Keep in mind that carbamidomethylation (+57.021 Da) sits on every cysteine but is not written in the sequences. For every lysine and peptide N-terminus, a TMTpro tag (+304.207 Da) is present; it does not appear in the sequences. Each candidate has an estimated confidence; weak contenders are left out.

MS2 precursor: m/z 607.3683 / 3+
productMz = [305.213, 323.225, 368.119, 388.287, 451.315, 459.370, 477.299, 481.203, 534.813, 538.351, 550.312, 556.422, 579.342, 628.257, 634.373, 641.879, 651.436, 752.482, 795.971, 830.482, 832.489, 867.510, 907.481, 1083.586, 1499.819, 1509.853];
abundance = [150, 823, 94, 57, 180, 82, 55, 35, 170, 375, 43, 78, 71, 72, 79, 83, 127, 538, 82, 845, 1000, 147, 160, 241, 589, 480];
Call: KSEDTISK
Match confidence: 99%
Modifications: only the fixed ones
Molecular formula: C61[13C]21H141N13[15N]6O25
Theoretical neutral mass: 1819.0873 Da
Precursor mass error: -2.3 ppm
Explained intensity: 28%
Organism: Homo sapiens
Residues the ladder does not order: S2-E3, S7-K8
Fragment matches: {"538.351": "y2", "651.436": "y3", "752.482": "y4", "867.510": "y5", "1083.586": "y7", "477.299": "b3^2", "534.813": "b4^2", "641.879": "b6^2", "305.213": "tag ion"}

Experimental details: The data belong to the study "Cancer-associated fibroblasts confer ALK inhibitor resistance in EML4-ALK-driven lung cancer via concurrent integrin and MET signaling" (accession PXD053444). Sample organism: Homo sapiens. The enzyme used for digestion was trypsin. Spectra from Q Exactive.